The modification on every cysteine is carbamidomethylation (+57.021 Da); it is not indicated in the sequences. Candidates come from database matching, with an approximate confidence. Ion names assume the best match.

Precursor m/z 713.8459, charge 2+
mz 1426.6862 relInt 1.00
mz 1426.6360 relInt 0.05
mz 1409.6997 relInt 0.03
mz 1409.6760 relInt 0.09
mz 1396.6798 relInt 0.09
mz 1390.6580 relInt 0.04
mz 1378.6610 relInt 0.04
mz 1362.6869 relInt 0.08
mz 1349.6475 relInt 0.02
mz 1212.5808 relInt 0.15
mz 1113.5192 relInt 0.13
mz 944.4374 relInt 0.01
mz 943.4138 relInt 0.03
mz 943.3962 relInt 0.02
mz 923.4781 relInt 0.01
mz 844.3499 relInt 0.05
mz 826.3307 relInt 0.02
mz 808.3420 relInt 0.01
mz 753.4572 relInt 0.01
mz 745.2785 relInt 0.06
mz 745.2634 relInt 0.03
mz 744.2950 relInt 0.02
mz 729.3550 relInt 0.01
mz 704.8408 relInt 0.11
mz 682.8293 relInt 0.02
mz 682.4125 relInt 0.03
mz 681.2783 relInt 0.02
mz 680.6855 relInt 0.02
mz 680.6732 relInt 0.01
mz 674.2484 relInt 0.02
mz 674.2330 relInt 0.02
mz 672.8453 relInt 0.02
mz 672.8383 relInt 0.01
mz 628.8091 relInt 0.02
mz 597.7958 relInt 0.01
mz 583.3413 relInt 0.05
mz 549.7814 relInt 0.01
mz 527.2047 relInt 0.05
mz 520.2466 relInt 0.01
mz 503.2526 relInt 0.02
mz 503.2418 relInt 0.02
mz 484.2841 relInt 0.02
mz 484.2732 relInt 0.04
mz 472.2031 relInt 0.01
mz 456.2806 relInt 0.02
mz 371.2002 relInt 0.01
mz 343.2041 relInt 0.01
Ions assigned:
ion	m/z
y5	527.2047
y6	674.2330
y7	745.2785
y8	844.3499
y9	943.4138
y9^2	472.2031
y11	1113.5192
y12	1212.5808
b5	484.2732
b6	583.3413
b7	682.4125
b8	753.4572
y7-CH4SO	681.2783
y8-H2O	826.3307
y10-NH3^2	520.2466
y12-H2O^2	597.7958
a5	456.2806
precursor-H2O^2	704.8408
precursor	1426.6862
Rank 1: DVVGLVVAM(ox)PDGSK + an aluminium ion in place of three protons (+23.958 Da) (site open)
Est. probability: 90%
From protein: Tail fiber protein (A0A6M4B9N9)
Observed mass: 1425.677 Da

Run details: The enzyme used for digestion was trypsin. Spectra were acquired on timsTOF HT.